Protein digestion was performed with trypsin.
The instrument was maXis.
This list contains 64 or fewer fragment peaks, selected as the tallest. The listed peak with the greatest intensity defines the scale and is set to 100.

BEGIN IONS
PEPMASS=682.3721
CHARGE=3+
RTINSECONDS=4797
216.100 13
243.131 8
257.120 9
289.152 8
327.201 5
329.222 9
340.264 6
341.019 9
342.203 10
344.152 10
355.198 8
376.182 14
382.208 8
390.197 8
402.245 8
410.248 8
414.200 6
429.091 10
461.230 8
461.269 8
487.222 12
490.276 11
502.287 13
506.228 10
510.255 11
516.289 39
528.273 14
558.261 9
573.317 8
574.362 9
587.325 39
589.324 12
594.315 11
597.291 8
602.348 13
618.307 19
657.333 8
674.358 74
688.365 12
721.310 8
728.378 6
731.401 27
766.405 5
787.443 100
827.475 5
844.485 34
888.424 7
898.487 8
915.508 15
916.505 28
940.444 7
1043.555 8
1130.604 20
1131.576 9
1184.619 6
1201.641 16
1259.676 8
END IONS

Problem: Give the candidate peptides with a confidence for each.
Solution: LLDFLEIASQQLSANLNR, probability 0.99

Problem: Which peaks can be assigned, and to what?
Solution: 402.245 = y3, 516.289 = y4, 587.325 = y5, 674.358 = y6, 787.443 = y7, 1043.555 = y9, 1201.641 = y11, 342.203 = b3, 602.348 = b5, 731.401 = b6, 844.485 = b7, 915.508 = b8, 1130.604 = b10, 657.333 = y6-NH3, 898.487 = y8-NH3, 1184.619 = y11-NH3, 574.362 = a5, 243.131 = internal LE